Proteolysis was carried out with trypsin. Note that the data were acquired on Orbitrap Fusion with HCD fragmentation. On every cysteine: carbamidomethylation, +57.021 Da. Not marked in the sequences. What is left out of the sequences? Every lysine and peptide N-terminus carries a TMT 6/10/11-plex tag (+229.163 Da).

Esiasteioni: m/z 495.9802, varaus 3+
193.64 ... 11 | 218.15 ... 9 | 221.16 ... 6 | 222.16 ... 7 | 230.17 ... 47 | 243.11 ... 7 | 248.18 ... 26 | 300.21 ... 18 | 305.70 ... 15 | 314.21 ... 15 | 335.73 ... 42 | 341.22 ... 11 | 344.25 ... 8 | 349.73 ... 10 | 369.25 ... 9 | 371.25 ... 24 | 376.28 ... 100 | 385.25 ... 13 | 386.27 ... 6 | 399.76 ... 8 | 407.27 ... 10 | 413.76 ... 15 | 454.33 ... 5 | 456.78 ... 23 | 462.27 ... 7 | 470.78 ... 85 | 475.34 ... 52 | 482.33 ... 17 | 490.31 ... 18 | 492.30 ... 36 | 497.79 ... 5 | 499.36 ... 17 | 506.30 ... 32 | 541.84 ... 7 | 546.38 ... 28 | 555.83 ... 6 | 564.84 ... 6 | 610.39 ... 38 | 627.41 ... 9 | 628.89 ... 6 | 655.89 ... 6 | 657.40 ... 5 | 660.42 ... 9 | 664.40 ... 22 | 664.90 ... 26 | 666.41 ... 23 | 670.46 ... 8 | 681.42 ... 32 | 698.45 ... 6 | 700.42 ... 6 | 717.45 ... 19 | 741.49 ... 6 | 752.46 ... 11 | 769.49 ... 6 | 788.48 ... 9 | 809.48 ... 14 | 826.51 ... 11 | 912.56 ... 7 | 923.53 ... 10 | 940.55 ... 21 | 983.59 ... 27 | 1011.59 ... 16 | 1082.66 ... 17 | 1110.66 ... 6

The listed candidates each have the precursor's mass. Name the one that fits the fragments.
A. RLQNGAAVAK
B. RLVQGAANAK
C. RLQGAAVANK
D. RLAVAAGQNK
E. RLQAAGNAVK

Option: E; peptide: RLQAAGNAVK.

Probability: 99%
Peak annotations: 193.64 (b1++), 230.17 (tag ion), 243.11 (internal AGN), 305.70 (b3-NH3++), 314.21 (b3++), 341.22 (b4-NH3++), 349.73 (b4++), 376.28 (y1), 385.25 (b5++), 386.27 (b1), 413.76 (b6++), 462.27 (b7-NH3++), 470.78 (b7++), 475.34 (y2), 482.33 (b2-NH3), 490.31 (prec-NH3+++), 497.79 (b8-NH3++), 499.36 (b2), 506.30 (b8++), 546.38 (y3), 555.83 (b9++), 610.39 (b3-NH3), 627.41 (b3), 660.42 (y4), 670.46 (a4), 681.42 (b4-NH3), 698.45 (b4), 700.42 (y5-NH3), 717.45 (y5), 741.49 (a5), 752.46 (b5-NH3), 769.49 (b5), 788.48 (y6), 809.48 (b6-NH3), 826.51 (b6), 912.56 (a7), 923.53 (b7-NH3), 940.55 (b7), 983.59 (a8), 1011.59 (b8), 1082.66 (a9), 1110.66 (b9)